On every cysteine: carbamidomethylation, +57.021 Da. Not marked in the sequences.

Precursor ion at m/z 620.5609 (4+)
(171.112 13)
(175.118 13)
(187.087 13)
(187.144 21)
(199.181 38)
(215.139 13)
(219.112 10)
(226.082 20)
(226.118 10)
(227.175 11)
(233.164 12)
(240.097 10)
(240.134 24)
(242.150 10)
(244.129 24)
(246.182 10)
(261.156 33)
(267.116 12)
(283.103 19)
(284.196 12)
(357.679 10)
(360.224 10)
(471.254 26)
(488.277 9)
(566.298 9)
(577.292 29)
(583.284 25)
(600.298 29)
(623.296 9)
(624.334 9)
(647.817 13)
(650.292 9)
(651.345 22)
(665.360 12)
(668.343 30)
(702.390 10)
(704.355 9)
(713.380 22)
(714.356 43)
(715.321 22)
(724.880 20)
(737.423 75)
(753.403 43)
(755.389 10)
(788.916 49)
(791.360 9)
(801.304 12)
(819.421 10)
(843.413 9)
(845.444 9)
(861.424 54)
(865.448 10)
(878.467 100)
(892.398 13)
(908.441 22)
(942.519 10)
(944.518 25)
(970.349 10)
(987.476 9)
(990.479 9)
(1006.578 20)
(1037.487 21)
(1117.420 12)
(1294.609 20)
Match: NEKVELEETLEKEQEYQVNK, confident, 99%
Modified residues: none; Monoisotopic mass: 2478.2126 Da; Error: +0.8 ppm; Explained intensity: 23%; Bonds covered: 11 of 19; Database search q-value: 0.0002; Protein's organism: Mytilus edulis; Precursor neutral mass: 2478.214 Da; Stretches of unproven order: N1-V4, E7-T9, E11-K12, Q14-E15, N19-K20
Assigned peaks: 226.082 b(2)-H2O+, 244.129 y(2)-NH3+, 261.156 y(2)+, 360.224 y(3)+, 471.254 b(4)+, 488.277 y(4)+, 600.298 b(5)+, 647.817 y(10)++, 651.345 y(5)+, 704.355 y(11)++, 713.380 b(6)+, 908.441 y(7)+, 987.476 b(16)-H2O++, 1037.487 y(8)+, 1294.609 y(10)+

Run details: The biological source of the sample is Mytilus edulis. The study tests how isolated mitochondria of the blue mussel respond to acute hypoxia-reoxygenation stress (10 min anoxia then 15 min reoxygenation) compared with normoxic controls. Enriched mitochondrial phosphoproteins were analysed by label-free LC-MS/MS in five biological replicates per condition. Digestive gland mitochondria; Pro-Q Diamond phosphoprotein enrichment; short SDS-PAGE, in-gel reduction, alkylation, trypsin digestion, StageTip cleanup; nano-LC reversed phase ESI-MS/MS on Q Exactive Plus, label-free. The peptides come from proteins digested with trypsin.